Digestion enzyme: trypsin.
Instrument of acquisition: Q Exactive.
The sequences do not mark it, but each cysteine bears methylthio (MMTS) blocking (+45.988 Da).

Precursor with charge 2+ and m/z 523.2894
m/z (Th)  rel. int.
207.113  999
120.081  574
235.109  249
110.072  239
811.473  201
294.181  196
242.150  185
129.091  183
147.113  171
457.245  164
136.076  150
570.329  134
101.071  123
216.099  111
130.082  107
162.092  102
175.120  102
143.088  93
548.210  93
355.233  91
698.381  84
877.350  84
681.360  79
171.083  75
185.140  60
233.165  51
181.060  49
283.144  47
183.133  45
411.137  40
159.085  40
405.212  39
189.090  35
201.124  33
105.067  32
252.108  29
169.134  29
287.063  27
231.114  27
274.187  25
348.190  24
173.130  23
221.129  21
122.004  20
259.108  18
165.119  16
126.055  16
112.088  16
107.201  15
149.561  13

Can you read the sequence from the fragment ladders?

At charge 2+, a precursor m/z of 523.2894 gives a neutral mass of 1044.564 Da.

Series: y; read from: C-terminus; start: water plus a proton (19.018):
y1 147.113: +128.095 = K
y2 294.181: +147.068 = F
y3 457.245: +163.064 = Y
y4 570.329: +113.084 = L/I
y5 698.381: +128.052 = Q
y6 811.473: +113.092 = L/I
Going from the last y ion to the whole peptide (MH+): 234.10 = a gap consistent with A + Y, or F + S, or H + P

b series (read from the N-terminus; start 1.007, a proton):
b2 235.109: +234.102 = a gap consistent with A + Y, or F + S, or H + P
b3 348.190: +113.081 = L/I

Together the steps give <gap 234.102>LQLYFK, with each open stretch written as its mass. I and L are not distinguished.

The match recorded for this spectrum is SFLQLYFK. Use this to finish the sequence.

- SF: calculated 234.100, observed 234.102
The whole peptide comes to 1044.564 Da, against 1044.564 measured.

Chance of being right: 99%
Fragment assignments: 101.071 imm Q; 120.081 imm F; 136.076 imm Y; 147.113 y1; 207.113 a2; 235.109 b2; 242.150 int. LQ; 294.181 y2; 348.190 b3; 355.233 int. LQL; 405.212 int. QLY; 457.245 y3; 570.329 y4; 681.360 y5-NH3; 698.381 y5; 811.473 y6